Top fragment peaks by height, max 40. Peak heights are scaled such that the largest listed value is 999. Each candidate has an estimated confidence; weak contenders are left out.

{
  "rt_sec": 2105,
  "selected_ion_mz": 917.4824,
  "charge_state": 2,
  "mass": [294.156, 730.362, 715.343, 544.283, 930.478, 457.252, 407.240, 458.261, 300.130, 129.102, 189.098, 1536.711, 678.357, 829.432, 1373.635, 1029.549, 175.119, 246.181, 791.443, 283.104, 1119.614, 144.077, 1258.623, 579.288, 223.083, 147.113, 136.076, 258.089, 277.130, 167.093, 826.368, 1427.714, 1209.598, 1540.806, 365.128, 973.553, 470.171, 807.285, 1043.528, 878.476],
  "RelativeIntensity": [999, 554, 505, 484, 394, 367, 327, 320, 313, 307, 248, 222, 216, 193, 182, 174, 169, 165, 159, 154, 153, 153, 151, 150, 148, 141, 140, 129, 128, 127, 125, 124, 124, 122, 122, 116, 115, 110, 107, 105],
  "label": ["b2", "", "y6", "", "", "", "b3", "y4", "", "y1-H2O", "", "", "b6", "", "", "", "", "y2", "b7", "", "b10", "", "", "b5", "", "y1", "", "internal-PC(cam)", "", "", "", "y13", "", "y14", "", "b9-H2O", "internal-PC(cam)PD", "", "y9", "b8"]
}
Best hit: VH(cam)LGDVISIQPC(cam)PDVK
Confidence: medium
Could also be: (cam)-VHLGDVISIQPC(cam)PDVK, very low
Positional isomers that this scan does not fully resolve.
Measured neutral mass: 1832.950 Da

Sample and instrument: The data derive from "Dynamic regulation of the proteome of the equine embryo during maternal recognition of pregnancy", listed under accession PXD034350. Sample: Equus caballus. Sample details: material: embryo (conceptus). Digestion: trypsin. MS instrument: Q Exactive HF | fragmentation: HCD.